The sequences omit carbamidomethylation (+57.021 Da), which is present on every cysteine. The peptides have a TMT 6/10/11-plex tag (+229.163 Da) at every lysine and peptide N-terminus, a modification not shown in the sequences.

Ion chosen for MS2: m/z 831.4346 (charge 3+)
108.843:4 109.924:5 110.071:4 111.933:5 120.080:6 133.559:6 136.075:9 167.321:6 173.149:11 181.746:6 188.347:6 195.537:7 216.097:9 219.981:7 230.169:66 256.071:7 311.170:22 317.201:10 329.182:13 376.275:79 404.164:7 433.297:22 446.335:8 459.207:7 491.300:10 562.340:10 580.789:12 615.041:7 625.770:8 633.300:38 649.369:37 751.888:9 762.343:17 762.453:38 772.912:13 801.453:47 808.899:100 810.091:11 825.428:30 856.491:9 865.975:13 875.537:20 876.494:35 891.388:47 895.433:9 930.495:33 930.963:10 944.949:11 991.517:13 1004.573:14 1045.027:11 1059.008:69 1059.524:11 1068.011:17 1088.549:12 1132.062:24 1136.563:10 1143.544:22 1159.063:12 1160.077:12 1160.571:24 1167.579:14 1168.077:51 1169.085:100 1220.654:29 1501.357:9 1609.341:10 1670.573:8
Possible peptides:
* SSNDEELRVLEDNSALDK (0.99)
PTMs: only the fixed ones; Formula: C98[13C]8H176N26[15N]2O40; Error: +0.5 ppm; Bonds covered: 12 of 17; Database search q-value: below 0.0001; Protein: Dipeptidyl peptidase 4 (DPP4, Q9N2I7); Taxon: Felis catus; Residues the ladder does not order: N3-D4, L7-R8, V9-E11, S14-A15
Assignments:
376.275 y1
491.300 y2
762.453 y5
876.494 y6
991.517 y7
801.453 y12 2+
865.975 y13 2+
930.495 y14 2+
1045.027 y16 2+
1088.549 y17 2+
317.201 b1
633.300 b4
762.343 b5
891.388 b6
1160.571 b8
580.789 b8 2+
808.899 b12 2+
944.949 b15 2+
1059.008 b17 2+
1143.544 b8-NH3
825.428 prec-H2O 3+
230.169 tag ion

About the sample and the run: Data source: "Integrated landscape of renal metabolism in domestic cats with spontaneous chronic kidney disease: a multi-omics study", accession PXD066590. The sample was taken from Felis catus. Proteolysis was carried out with trypsin. The measurements were made on Orbitrap Fusion Lumos.